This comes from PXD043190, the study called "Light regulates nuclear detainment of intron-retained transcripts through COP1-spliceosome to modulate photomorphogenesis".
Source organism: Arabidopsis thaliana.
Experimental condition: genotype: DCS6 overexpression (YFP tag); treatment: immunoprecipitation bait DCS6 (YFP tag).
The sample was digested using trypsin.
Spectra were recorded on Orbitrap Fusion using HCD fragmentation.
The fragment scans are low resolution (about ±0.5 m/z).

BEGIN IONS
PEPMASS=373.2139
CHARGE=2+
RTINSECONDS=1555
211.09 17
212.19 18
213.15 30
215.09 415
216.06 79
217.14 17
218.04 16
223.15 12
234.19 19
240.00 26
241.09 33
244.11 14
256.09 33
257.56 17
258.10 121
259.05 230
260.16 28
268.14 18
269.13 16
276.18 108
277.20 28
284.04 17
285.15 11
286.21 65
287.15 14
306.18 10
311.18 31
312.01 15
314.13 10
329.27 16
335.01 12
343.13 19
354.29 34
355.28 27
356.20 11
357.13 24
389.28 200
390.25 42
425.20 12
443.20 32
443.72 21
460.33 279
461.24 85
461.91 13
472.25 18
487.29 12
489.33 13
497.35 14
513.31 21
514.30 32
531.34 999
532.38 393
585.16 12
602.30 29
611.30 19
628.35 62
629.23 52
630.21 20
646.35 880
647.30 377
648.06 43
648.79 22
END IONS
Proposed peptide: VDAALTR
Match probability: 99%
Modified residues: none
Calculated mass: 744.4130 Da
Bond coverage: 5 of 6
Source protein: SWI/SNF complex component SNF12 homolog (At5g14170, Q9FMT4)
Residues the ladder does not order: T6-R7
Fragment annotation:
* 531.34 = y5+
* 646.35 = y6+
* 215.09 = b2+
* 532.38 = y5+ isotope
* 647.30 = y6+ isotope
* 460.33 = y4+
* 389.28 = y3+
* 258.10 = a3+ or y2-H2O+
* 276.18 = y2+
* 461.24 = y4+ isotope
* 286.21 = b3+
* 628.35 = y6-H2O+
* 390.25 = y3+ isotope
* 443.20 = y4-NH3+
* 514.30 = y5-NH3+
* 357.13 = b4+
* 513.31 = y5-H2O+